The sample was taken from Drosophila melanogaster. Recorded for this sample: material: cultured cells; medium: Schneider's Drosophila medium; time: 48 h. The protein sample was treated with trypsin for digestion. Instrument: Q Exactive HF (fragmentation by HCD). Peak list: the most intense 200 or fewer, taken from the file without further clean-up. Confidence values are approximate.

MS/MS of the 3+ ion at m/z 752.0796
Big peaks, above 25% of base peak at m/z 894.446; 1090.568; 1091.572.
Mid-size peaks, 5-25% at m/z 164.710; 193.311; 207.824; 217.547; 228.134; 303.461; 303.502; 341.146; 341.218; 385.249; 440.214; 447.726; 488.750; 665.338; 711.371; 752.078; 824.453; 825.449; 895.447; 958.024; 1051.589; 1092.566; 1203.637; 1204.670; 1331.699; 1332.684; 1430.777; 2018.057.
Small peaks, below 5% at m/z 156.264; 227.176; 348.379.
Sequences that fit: {"DPQVTGILVQLPVPEHINER": 0.90}
Mods: none
Theoretical neutral mass: 2253.2117 Da
Precursor error: +2.3 ppm
Bond coverage: 8 of 19
Protein's organism: Drosophila melanogaster
Neutral mass: 2253.217 Da
Order not shown by the fragments: D1-Q3, T5-I7, P12-V13, P14-R20
Fragment ions:
  1090.57 y9
  894.45 y7
  1091.57 y9 iso1
  341.15 b3
  1331.70 y11
  895.45 y7 iso1
  1203.64 y10
  440.21 b4
  824.45 b8
  711.37 b7
  1430.78 y12
  825.45 b8 iso1
  1051.59 b10
  752.08 parent^3+
  1092.57 y9 iso2
  341.22 int(LVQ)
  228.13 int(QV)
  488.75 y8-NH3^2+
  447.73 y7^2+
  227.18 int(IL)